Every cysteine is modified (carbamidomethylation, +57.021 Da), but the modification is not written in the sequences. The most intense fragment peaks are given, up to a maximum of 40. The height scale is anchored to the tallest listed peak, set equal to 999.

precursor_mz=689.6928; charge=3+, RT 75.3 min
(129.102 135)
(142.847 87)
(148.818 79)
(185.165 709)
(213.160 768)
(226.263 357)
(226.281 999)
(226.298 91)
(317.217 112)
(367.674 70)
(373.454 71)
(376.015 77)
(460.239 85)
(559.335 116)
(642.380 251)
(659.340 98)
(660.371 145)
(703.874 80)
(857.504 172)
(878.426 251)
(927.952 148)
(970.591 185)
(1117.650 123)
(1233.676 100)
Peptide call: VLVSDM(ox)SSN(deam)FISKPIDVAK
Posterior probability: 0.95
Formula: C91H151N21O31S
Calculated mass: 2066.0606 Da
Mass error: -1.9 ppm
Explained intensity: 60%
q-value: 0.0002
Protein match: Phosphoserine aminotransferase (CHLRE_07g331550v5, A8IH03)
Residues: 210-228
Annotation:
- y3, 317.217
- y6, 642.380
- y8, 857.504
- y9, 970.591
- y10, 1117.650
- y10++, 559.335
- y12++, 660.371
- y13++, 703.874
- y16++, 878.426
- y17++, 927.952
- b2, 213.160
- y1-H2O, 129.102
- a2, 185.165

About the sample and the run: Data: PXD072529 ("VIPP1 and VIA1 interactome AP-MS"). The study covers Synechocystis sp. PCC 6803 and Chlamydomonas reinhardtii. Sample conditions: extract: co-immunoprecipitation eluate, in-gel trypsin digest. The digesting enzyme was trypsin. Method used for fragmentation: HCD.